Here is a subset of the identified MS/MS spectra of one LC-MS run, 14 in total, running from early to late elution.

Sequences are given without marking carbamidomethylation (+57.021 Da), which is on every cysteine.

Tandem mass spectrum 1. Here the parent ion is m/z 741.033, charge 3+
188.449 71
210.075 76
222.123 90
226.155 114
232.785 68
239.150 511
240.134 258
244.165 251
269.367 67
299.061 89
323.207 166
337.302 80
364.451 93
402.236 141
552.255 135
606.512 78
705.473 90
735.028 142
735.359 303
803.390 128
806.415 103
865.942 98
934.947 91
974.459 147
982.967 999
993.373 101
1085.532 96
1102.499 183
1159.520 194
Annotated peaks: 244.17 [y2 +PK] | 402.24 [y4 +SA] | 803.39 [y8] | 1102.50 [y11 +PSD] | 1159.52 [y12 +G] | 982.97 [y20++] | 226.16 [y2-H2O] | 974.46 [y20-NH3++] | 239.15 [b2-H2O] | 240.13 [b2-NH3] | 735.03 [precursor-H2O+++] | 735.36 [precursor-NH3+++] | 323.21 [int(KPP)]
Candidate sequences: {"QKPPKPSGNQGPSDNATDSAPK": 0.90}
Theoretical neutral mass: 2220.0771 Da | From protein: Putative cell fusion protein (CTHT_0014600, G0S1S1)

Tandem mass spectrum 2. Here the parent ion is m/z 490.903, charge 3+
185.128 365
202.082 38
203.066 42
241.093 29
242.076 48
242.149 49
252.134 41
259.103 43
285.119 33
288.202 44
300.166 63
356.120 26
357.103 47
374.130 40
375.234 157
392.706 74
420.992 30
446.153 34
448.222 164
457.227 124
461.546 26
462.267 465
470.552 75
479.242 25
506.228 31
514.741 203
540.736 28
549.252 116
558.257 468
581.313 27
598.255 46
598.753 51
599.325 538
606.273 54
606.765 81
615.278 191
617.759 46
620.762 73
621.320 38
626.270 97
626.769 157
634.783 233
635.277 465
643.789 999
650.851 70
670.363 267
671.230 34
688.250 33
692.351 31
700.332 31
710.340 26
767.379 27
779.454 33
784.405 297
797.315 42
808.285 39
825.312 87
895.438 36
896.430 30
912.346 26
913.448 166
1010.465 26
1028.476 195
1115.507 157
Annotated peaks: 288.20 [y2 +IR] | 375.23 [y3 +S] | 462.27 [y4 +S] | 599.33 [y5 +H] | 300.17 [y5++] | 670.36 [y6 +A] | 784.41 [y7 +N] | 392.71 [y7++] | 913.45 [y8 +E] | 457.23 [y8++] | 1028.48 [y9 +D] | 514.74 [y9++] | 1115.51 [y10 +S] | 615.28 [y11++ +N] | 643.79 [y12++ +G] | 700.33 [y13++ +L] | 185.13 [b2 +AL] | 242.15 [b3 +G] | 558.26 [b6 +NSD] | 581.31 [y5-H2O] | 767.38 [y7-NH3] | 895.44 [y8-H2O] | 448.22 [y8-H2O++] | 1010.47 [y9-H2O] | 506.23 [y9-NH3++] | 549.25 [y10-H2O++] | 606.27 [y11-H2O++] | 606.77 [y11-NH3++] | 634.78 [y12-H2O++] | 635.28 [y12-NH3++] | 202.08 [int(NS)] | 203.07 [int(SD)] | 241.09 [int(GNS-H2O)] | 259.10 [int(GNS)] | 374.13 [int(GNSD)] | 446.15 [int(NSDE)]
Candidate sequences: {"ALGNSDENAHSSIR": 0.99}
Theoretical neutral mass: 1469.6859 Da | From protein: cysteine desulfurase (CTHT_0051230, G0SDB9)

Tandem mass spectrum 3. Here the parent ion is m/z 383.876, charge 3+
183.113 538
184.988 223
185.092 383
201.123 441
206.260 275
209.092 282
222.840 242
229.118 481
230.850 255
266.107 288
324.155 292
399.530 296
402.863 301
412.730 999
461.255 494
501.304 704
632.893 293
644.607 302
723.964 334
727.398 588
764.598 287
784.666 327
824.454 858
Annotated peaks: 501.30 [y4] | 727.40 [y6 +PE] | 824.45 [y7 +P] | 412.73 [y7++] | 461.26 [y8++ +P] | 229.12 [b2 +ID] | 201.12 [a2] | 324.16 [int(PPE)]
Candidate sequences: {"IDPPPEPEKK": 0.90}
Theoretical neutral mass: 1148.6077 Da | From protein: alpha-glucosidase (CTHT_0064960, G0SG42)

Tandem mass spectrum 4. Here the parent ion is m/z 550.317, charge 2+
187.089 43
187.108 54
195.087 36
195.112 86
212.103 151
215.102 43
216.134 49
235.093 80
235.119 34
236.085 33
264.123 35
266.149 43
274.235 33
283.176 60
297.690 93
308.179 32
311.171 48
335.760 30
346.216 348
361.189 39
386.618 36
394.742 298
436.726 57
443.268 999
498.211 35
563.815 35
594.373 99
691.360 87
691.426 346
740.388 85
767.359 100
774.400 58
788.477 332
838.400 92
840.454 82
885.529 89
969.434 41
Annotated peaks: 594.37 [y5] | 297.69 [y5++] | 691.43 [y6 +P] | 346.22 [y6++] | 788.48 [y7 +P] | 394.74 [y7++] | 885.53 [y8 +P] | 443.27 [y8++] | 215.10 [b2 +DV] | 187.11 [a2] | 195.11 [int(PP)]
Candidate sequences: {"DVPPPPPKPR": 0.90}
Theoretical neutral mass: 1098.6186 Da | From protein: Peroxisomal biogenesis factor 3-like protein (CTHT_0023210, G0S4R0)

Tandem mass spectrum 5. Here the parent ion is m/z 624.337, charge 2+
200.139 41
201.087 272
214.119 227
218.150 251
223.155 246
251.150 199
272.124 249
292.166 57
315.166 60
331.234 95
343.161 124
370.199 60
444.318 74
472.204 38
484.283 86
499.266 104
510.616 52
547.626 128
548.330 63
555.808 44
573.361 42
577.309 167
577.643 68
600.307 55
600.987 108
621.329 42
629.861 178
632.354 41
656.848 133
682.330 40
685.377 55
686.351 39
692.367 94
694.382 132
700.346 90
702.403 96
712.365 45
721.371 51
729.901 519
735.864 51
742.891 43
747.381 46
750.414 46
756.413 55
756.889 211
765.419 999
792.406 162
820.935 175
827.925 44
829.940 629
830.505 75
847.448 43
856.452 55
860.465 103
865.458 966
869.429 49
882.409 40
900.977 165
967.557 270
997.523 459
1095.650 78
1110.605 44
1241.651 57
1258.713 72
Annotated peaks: 632.35 [y5] | 747.38 [y6 +D] | 860.47 [y7 +I] | 997.52 [y8 +H] | 499.27 [y8++] | 1110.61 [y9 +I] | 555.81 [y9++] | 251.15 [b2 +HI] | 370.20 [b3-H2O] | 223.16 [a2]
Candidate sequences: {"HIHIDRPTMK": 0.90}
Theoretical neutral mass: 1246.6605 Da | From protein: Mitochondrial respiratory chain complexes assembly protein rca1-like protein (CTHT_0029080, G0S820)

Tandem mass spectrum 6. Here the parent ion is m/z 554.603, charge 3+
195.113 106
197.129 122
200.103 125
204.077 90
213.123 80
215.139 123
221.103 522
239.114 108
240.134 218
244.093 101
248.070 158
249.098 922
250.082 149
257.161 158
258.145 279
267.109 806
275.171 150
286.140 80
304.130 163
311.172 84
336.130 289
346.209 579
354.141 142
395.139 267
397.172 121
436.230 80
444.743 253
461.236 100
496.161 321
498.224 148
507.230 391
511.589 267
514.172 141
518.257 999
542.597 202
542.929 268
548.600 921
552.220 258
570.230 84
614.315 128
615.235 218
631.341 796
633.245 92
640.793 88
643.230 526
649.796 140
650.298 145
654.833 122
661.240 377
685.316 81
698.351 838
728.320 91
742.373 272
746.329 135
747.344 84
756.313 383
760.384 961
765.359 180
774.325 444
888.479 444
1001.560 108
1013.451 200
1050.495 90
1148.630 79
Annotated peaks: 275.17 [y2 +QK] | 346.21 [y3 +A] | 461.24 [y4 +D] | 518.26 [y5 +G] | 631.34 [y6 +I] | 760.38 [y7 +E] | 888.48 [y8 +K] | 444.74 [y8++] | 1001.56 [y9 +L] | 1148.63 [y10 +F] | 654.83 [y11++ +C] | 698.35 [y12++ +S] | 511.59 [y13+++ +H] | 267.11 [b2 +EH] | 354.14 [b3 +S] | 514.17 [b4 +C] | 661.24 [b5 +F] | 774.33 [b6 +L] | 257.16 [y2-H2O] | 258.15 [y2-NH3] | 614.32 [y6-NH3] | 742.37 [y7-H2O] | 436.23 [y8-NH3++] | 249.10 [b2-H2O] | 336.13 [b3-H2O] | 496.16 [b4-H2O] | 643.23 [b5-H2O] | 756.31 [b6-H2O] | 1013.45 [b8-H2O] | 507.23 [b8-H2O++] | 649.80 [b11-H2O++] | 685.32 [b12-H2O++] | 239.11 [a2] | 633.25 [a5] | 746.33 [a6] | 548.60 [precursor-H2O+++] | 200.10 [int(AQ)] | 244.09 [int(GDA)] | 248.07 [int(SC)] | 286.14 [int(IGD)] | 395.14 [int(SCF)] | 650.30 [b11-H2O++ 13C]
Candidate sequences: {"EHSCFLKEIGDAQK": 0.99}
Theoretical neutral mass: 1660.7879 Da | From protein: NADH:ubiquinone reductase (non-electrogenic) (CTHT_0027180, G0S6X2)

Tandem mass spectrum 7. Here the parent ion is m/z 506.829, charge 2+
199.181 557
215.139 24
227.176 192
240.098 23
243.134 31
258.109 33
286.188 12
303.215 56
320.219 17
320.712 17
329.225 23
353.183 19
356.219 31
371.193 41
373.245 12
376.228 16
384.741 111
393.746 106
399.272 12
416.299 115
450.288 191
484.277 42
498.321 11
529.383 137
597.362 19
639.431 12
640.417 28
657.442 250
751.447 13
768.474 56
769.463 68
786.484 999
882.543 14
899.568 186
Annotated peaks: 303.22 [y2 +KR] | 416.30 [y3 +L] | 529.38 [y4 +I] | 657.44 [y5 +Q] | 329.23 [y5++] | 786.48 [y6 +E] | 393.75 [y6++] | 899.57 [y7 +I] | 450.29 [y7++] | 227.18 [b2 +II] | 356.22 [b3 +E] | 484.28 [b4 +Q] | 597.36 [b5 +I] | 286.19 [y2-NH3] | 399.27 [y3-NH3] | 640.42 [y5-NH3] | 320.71 [y5-NH3++] | 768.47 [y6-H2O] | 769.46 [y6-NH3] | 384.74 [y6-H2O++] | 882.54 [y7-NH3] | 199.18 [a2] | 498.32 [precursor-NH3++] | 215.14 [int(IE-CO)] | 240.10 [int(EQ-H2O)] | 243.13 [int(IE)] | 258.11 [int(EQ)] | 353.18 [int(IEQ-H2O)] | 371.19 [int(IEQ)]
Candidate sequences: {"IIEQILKR": 0.99}
Theoretical neutral mass: 1011.6441 Da | From protein: Uncharacterized protein (CTHT_0052320, G0SDM6)

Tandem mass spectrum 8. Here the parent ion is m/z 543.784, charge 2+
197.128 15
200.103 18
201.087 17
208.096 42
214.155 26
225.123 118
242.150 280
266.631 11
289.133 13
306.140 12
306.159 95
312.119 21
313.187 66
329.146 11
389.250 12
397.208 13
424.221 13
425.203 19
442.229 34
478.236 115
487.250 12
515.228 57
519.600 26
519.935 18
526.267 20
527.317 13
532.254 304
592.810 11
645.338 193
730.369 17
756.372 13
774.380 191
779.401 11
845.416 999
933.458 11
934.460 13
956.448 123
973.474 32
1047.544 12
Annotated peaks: 306.16 [y2 +MR] | 532.25 [y4 +PE] | 266.63 [y4++] | 645.34 [y5 +L] | 774.38 [y6 +E] | 845.42 [y7 +A] | 973.47 [y8 +Q] | 242.15 [b2 +LQ] | 313.19 [b3 +A] | 442.23 [b4 +E] | 289.13 [y2-NH3] | 515.23 [y4-NH3] | 756.37 [y6-H2O] | 956.45 [y8-NH3] | 478.24 [y8-H2O++] | 225.12 [b2-NH3] | 424.22 [b4-H2O] | 425.20 [b4-NH3] | 214.16 [a2] | 200.10 [int(QA)] | 201.09 [int(AE)] | 329.15 [int(QAE)]
Candidate sequences: {"LQAELPEMR": 0.99}
Theoretical neutral mass: 1085.5539 Da | From protein: Exocyst complex component SEC5 (CTHT_0033650, G0S5U5)

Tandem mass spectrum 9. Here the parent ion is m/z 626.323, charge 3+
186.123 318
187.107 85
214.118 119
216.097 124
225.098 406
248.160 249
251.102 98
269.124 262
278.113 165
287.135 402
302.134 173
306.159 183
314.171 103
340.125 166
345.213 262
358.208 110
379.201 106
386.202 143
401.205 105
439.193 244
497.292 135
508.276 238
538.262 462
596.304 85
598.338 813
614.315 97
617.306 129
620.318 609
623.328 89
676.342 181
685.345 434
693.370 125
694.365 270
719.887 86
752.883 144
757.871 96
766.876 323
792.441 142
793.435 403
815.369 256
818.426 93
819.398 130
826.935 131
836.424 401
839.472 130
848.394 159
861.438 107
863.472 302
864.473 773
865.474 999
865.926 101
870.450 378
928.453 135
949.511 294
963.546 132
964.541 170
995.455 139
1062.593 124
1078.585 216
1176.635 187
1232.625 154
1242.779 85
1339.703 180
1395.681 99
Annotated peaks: 248.16 [y2 +TK] | 345.21 [y3 +P] | 508.28 [y4 +Y] | 836.42 [y7 +GRD] | 949.51 [y8 +I] | 1062.59 [y9 +L] | 1176.64 [y10 +N] | 1339.70 [y11 +Y] | 719.89 [y12++ +V] | 826.94 [y14++ +DV] | 870.45 [y15++ +S] | 225.10 [b2 +HS] | 340.13 [b3 +D] | 439.19 [b4 +V] | 538.26 [b5 +V] | 815.37 [b7 +YN] | 928.45 [b8 +L] | 685.35 [b12++] | 766.88 [b13++ +Y] | 865.93 [b15++ +PT] | 819.40 [y7-NH3] | 861.44 [y15-H2O++] | 676.34 [b12-H2O++] | 757.87 [b13-H2O++] | 620.32 [precursor-H2O+++] | 278.11 [int(YN)] | 302.13 [int(SDV)] | 314.17 [int(DVV)] | 401.21 [int(SDVV)]
Candidate sequences: {"HSDVVYNLIGRDYPTK": 0.99}
Theoretical neutral mass: 1875.9479 Da | From protein: NADH dehydrogenase (Ubiquinone)-like protein (CTHT_0048740, G0SB35)

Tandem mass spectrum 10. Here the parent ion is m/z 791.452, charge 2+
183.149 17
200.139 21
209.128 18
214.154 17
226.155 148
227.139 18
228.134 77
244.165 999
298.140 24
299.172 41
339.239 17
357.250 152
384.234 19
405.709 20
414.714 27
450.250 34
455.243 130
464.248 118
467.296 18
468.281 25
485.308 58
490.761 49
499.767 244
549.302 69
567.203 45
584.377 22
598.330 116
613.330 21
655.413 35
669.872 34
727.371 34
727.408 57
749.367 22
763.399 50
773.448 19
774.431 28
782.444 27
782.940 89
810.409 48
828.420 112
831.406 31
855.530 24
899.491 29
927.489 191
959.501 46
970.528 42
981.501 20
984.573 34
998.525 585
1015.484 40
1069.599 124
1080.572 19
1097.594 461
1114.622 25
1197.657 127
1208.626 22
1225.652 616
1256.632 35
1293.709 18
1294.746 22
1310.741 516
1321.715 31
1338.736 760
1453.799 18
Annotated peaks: 244.17 [y2 +PK] | 357.25 [y3 +L] | 485.31 [y4 +Q] | 584.38 [y5 +V] | 655.41 [y6 +A] | 855.53 [y8 +TV] | 984.57 [y9 +E] | 228.13 [b2 +NL] | 384.23 [b3 +R] | 598.33 [b5 +VD] | 727.37 [b6 +E] | 828.42 [b7 +T] | 414.71 [b7++] | 927.49 [b8 +V] | 464.25 [b8++] | 998.53 [b9 +A] | 499.77 [b9++] | 1097.59 [b10 +V] | 549.30 [b10++] | 1225.65 [b11 +Q] | 613.33 [b11++] | 1338.74 [b12 +L] | 669.87 [b12++] | 226.16 [y2-H2O] | 227.14 [y2-NH3] | 339.24 [y3-H2O] | 467.30 [y4-H2O] | 468.28 [y4-NH3] | 810.41 [b7-H2O] | 405.71 [b7-H2O++] | 455.24 [b8-H2O++] | 981.50 [b9-NH3] | 490.76 [b9-H2O++] | 1080.57 [b10-NH3] | 1208.63 [b11-NH3] | 1321.72 [b12-NH3] | 200.14 [a2] | 899.49 [a8] | 970.53 [a9] | 1069.60 [a10] | 1197.66 [a11] | 1310.74 [a12] | 782.44 [precursor-H2O++] | 782.94 [precursor-NH3++] | 299.17 [int(AVQ)]
Candidate sequences: {"NLRVDETVAVQLPK": 0.99}
Theoretical neutral mass: 1580.8886 Da | From protein: AAA+ ATPase domain-containing protein (CTHT_0001250, G0RZ07)

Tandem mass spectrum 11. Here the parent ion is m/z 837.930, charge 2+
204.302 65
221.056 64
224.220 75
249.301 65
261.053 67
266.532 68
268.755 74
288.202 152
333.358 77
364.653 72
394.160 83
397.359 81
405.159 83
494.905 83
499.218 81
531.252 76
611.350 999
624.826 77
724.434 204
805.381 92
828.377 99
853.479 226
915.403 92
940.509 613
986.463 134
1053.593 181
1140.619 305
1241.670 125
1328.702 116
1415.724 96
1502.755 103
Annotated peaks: 288.20 [y2 +IR] | 611.35 [y5 +PPE] | 724.43 [y6 +L] | 853.48 [y7 +E] | 940.51 [y8 +S] | 1053.59 [y9 +I] | 1140.62 [y10 +S] | 1241.67 [y11 +T] | 1328.70 [y12 +S] | 1415.72 [y13 +S] | 1502.76 [y14 +S]
Candidate sequences: {"TASSSTSISELPPEIR": 0.99}
Theoretical neutral mass: 1673.8472 Da | From protein: GRIP domain-containing protein (CTHT_0011310, G0S0U9)

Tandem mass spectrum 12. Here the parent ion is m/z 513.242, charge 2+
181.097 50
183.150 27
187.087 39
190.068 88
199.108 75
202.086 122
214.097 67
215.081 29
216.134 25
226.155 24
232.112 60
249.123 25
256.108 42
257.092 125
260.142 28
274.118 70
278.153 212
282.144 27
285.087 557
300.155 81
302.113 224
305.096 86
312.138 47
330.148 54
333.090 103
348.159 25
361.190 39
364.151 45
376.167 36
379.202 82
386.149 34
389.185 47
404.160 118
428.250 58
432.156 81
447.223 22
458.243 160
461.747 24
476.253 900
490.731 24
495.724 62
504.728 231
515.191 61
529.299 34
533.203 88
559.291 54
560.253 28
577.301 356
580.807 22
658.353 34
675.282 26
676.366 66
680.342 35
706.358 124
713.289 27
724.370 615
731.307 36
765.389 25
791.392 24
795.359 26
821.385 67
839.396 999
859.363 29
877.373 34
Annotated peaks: 278.15 [y2 +MK] | 379.20 [y3 +T] | 476.25 [y4 +P] | 577.30 [y5 +T] | 724.37 [y6 +F] | 839.40 [y7 +D] | 302.11 [b2 +WD] | 260.14 [y2-H2O] | 361.19 [y3-H2O] | 458.24 [y4-H2O] | 559.29 [y5-H2O] | 706.36 [y6-H2O] | 821.39 [y7-H2O] | 274.12 [a2] | 504.73 [precursor-NH3++] | 181.10 [int(TP-H2O)] | 199.11 [int(TP)] | 249.12 [int(FT)] | 282.14 [int(TPT-H2O)] | 300.16 [int(TPT)] | 312.14 [int(PTM-H2O)] | 330.15 [int(PTM)] | 364.15 [int(DFT)] | 447.22 [int(FTPT)]
Candidate sequences: {"WDFTPTMK": 0.99}
Theoretical neutral mass: 1024.4688 Da | From protein: V-type proton ATPase catalytic subunit A (CTHT_0027860, G0S792)

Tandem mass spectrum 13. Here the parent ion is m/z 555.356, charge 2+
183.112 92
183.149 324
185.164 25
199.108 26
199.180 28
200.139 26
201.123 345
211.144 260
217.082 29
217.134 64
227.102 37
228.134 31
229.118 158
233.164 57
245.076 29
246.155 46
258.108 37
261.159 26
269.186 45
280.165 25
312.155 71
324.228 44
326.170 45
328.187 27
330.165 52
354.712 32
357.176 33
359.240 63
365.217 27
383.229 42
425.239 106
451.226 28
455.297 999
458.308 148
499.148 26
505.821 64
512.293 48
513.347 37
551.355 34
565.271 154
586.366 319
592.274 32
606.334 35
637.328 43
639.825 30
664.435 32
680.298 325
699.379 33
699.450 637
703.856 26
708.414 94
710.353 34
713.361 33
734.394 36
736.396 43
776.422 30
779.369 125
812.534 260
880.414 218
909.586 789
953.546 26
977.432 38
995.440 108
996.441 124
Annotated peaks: 246.16 [y2 +AR] | 359.24 [y3 +L] | 458.31 [y4 +V] | 586.37 [y5 +Q] | 699.45 [y6 +L] | 812.53 [y7 +L] | 909.59 [y8 +P] | 455.30 [y8++] | 505.82 [y9++ +T] | 201.12 [b2 +VT] | 183.11 [b2-H2O] | 280.17 [b3-H2O] | 183.15 [int(PL-CO)] | 199.11 [int(TP)] | 200.14 [int(QV-CO)] | 211.14 [int(PL)] | 228.13 [int(QV)] | 324.23 [int(PLL)] | 551.36 [int(PLLQV)] | 664.44 [int(PLLQVL)]
Candidate sequences: {"VTPLLQVLAR": 0.99}
Theoretical neutral mass: 1108.6968 Da | From protein: 3-hydroxy-3-methylglutaryl coenzyme A reductase (CTHT_0055290, G0SBZ0)

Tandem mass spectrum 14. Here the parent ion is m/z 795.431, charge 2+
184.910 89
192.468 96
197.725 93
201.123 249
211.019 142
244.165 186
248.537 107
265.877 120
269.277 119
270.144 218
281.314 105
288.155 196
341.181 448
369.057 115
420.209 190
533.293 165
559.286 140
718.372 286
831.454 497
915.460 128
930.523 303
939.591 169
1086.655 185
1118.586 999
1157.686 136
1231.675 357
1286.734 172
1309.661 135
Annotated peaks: 420.21 [y4] | 533.29 [y5 +L] | 718.37 [y7 +NA] | 831.45 [y8 +I] | 930.52 [y9 +V] | 1118.59 [y11 +GM] | 1231.68 [y12 +L] | 201.12 [b2 +SL] | 288.16 [b3 +S] | 270.14 [b3-H2O] | 341.18 [b4-H2O]
Candidate sequences: {"SLSALGMVINALTDGK": 0.99}
Theoretical neutral mass: 1588.8494 Da | From protein: Kinesin-like protein (CTHT_0034320, G0S663)
Further peaks fit a co-eluting peptide: FGVEAFADALLVIPK (2+), giving 244.17 [y2] | 939.59 [y9] | 1086.66 [y10] | 1157.69 [y11] | 1286.73 [y12]

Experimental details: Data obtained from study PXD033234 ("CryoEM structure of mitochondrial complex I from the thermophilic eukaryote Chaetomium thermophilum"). The specimen is from Thermochaetoides thermophila. Recorded for this sample: material: purified mitochondrial complex I. Protease: trypsin. Fragmentation by HCD; spectra measured on Orbitrap Fusion Lumos.